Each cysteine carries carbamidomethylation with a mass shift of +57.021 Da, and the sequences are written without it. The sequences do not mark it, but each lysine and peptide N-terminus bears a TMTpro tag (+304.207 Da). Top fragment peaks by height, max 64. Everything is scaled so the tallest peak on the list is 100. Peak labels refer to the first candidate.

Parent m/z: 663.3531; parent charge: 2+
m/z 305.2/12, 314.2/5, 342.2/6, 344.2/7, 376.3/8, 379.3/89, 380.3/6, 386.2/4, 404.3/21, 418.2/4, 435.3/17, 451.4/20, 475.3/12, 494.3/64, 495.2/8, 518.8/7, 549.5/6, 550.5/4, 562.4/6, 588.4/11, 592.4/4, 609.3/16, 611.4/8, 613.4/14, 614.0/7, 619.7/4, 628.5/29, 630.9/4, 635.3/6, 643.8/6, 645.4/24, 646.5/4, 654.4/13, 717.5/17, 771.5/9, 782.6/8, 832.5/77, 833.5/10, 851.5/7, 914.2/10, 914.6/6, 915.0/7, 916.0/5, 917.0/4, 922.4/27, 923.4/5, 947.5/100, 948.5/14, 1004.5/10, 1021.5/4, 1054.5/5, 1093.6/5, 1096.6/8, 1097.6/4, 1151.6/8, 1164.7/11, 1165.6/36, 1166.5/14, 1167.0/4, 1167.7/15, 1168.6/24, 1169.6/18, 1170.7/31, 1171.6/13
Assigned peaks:
y3+ +GFR 379.3
y4+ +D 494.3
y5+ +D 609.3
y7+ +LE 851.5
y8+ +A 922.4
b1+ +V 404.3
b2+ +A 475.3
b3+ +L 588.4
b4+ +E 717.5
b5+ +D 832.5
b6+ +D 947.5
b7+ +G 1004.5
b8+ +F 1151.6
a1+ 376.3
y2-NH3+ or y5++ 305.2
precursor-H2O++ 654.4
y3+ 13C 380.3
y4+ 13C 495.2
b5+ 13C 833.5
y8+ 13C 923.4
b6+ 13C 948.5
Sequence: VALEDDGFR (0.99)
Modified residues: only the fixed ones
Chemical formula: C52[13C]7H93N13[15N]2O19
Precursor mass error: -2.4 ppm
Cleavages seen: 8 of 8
Order not shown by the fragments: none

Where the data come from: The material is from Homo sapiens. Recorded for this sample: material: cultured cells; mixed conditions: mesothelioma patient-derived cell lines 7T, 8T, 13T and healthy primary control cells. Digestion: trypsin. Tandem mass spectra were obtained on Orbitrap Fusion Lumos by means of CID fragmentation. Fragment m/z values are accurate only to about 0.5.